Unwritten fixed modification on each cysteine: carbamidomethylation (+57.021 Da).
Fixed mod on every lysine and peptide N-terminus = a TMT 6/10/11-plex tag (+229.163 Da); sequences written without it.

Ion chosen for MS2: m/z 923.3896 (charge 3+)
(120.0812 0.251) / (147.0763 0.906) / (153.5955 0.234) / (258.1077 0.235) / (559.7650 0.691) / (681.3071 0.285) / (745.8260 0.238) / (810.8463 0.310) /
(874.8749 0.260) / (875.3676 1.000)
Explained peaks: 120.0812 [immonium F]; 147.0763 [y1]; 258.1077 [y2-NH3]; 559.7650 [b8 2+]; 681.3071 [b10 2+]; 745.8260 [b11 2+]; 874.8749 [b13 2+]
Top candidate: SSQREEGDNEEEEY[+79.9663]FVAQGQQ (0.90)
Formula: C108[13C]4H168N30[15N]O49P
Intensity explained: 65%
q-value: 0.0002
Species: Homo sapiens

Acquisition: organism=Homo sapiens. Sample conditions: material: epithelial cells; health: HER2-positive breast cancer; extract: phosphotyrosine immunoprecipitation and IMAC phosphopeptide enrichment. The sample was digested using trypsin. These are HCD spectra acquired on Q Exactive.